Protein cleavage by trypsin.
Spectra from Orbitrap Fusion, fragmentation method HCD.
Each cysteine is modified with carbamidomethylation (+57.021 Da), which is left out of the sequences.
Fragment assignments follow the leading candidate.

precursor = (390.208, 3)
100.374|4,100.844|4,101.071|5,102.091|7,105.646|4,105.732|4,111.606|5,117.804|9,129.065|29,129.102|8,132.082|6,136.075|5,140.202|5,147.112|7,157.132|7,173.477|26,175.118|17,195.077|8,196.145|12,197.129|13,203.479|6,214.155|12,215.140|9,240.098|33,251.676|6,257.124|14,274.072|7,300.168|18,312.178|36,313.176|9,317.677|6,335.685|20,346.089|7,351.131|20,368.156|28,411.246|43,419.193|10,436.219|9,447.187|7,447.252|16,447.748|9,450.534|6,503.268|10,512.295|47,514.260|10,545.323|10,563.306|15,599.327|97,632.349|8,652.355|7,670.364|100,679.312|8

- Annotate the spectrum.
  175.118 y1 +R, 312.178 y2 +H, 411.246 y3 +V, 512.295 y4 +T, 599.327 y5 +S, 300.168 y5(2+), 670.364 y6 +A, 335.685 y6(2+), 652.355 y6-18, 447.252 y8-18(2+), 447.748 y8-17(2+), 240.098 b2-18, 368.156 b3-18, 257.124 int QQ, 101.071 imm Q

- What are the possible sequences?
  EQQIASTVHR
Est. probability: 0.99

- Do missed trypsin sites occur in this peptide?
  None.